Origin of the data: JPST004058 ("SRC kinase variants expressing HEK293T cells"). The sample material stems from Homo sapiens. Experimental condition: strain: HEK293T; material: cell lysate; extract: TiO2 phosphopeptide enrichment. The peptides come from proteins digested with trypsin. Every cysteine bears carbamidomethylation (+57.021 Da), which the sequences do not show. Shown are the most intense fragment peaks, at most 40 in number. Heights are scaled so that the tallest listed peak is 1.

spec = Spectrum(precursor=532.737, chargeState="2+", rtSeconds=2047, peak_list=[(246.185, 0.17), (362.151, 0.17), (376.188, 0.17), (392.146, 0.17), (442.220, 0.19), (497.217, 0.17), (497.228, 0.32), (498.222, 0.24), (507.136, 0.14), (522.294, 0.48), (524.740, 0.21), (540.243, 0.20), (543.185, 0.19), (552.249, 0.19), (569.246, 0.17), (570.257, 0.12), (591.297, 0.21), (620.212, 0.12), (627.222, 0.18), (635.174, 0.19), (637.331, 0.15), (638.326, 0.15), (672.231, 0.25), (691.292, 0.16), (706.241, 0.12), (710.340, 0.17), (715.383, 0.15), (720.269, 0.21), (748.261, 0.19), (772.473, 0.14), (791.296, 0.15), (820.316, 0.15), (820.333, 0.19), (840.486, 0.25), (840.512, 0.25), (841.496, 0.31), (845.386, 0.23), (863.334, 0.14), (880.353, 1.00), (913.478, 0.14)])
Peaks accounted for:
246.185 y2+ +VK
522.294 y4+ +FE
637.331 y5+ +D
880.353 y6+ +Y[+79.9663]
497.217 y7++ +L
543.185 b4+
863.334 y6-NH3+
672.231 b5-H2O+
376.188 internal-FEV
392.146 internal-DFE
635.174 internal-Y[+79.9663]DFE
Likeliest peptide: ALY[+79.9663]DFEVK (99%)
Chemical formula: C47H70N9O17P; Monoisotopic mass: 1063.4627 Da; Share of listed intensity explained: 36%; Bonds covered: 5 of 7; From protein: E3 ubiquitin-protein ligase SH3RF1 (SH3RF1, Q7Z6J0); Residues: 203-210; Protein's organism: Homo sapiens; Neutral mass: 1063.459 Da; Residues the ladder does not order: F5-E6, V7-K8